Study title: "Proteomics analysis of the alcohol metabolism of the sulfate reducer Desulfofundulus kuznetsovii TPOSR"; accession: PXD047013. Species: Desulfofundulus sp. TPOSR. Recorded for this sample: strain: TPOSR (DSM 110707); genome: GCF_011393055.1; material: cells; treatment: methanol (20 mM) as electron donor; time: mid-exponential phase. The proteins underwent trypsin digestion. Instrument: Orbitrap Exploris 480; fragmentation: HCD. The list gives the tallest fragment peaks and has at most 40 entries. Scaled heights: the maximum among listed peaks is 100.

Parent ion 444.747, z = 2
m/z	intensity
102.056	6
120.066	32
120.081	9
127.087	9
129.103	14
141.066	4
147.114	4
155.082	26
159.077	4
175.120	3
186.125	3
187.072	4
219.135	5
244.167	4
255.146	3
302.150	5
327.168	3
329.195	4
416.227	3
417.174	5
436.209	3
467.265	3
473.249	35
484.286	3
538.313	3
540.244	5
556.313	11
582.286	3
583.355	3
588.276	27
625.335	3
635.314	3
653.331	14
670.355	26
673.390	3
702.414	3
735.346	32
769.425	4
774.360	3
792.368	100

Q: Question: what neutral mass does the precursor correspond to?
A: The expression (m/z − 1.00728) × 2 evaluates to 887.479 Da.

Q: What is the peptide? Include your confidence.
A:
1) ADKAGLNVT [98%]

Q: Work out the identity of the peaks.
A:
120.066	y1 +T
219.135	y2 +V
702.414	y7
187.072	b2 +AD
556.313	b6
670.355	b7 +N
769.425	b8 +V
102.056	y1-H2O
653.331	b7-NH3
327.168	b7-NH3++
159.077	a2

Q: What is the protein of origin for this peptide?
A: Flotillin-like protein FloA (floA, A0A6N7IP33, Desulfofundulus thermobenzoicus), residues 67 to 75; the same sequence is also encoded elsewhere (other genes: 1).

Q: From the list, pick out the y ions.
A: y1, y2 and y7.

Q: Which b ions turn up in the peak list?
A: b2, b6, b7 and b8.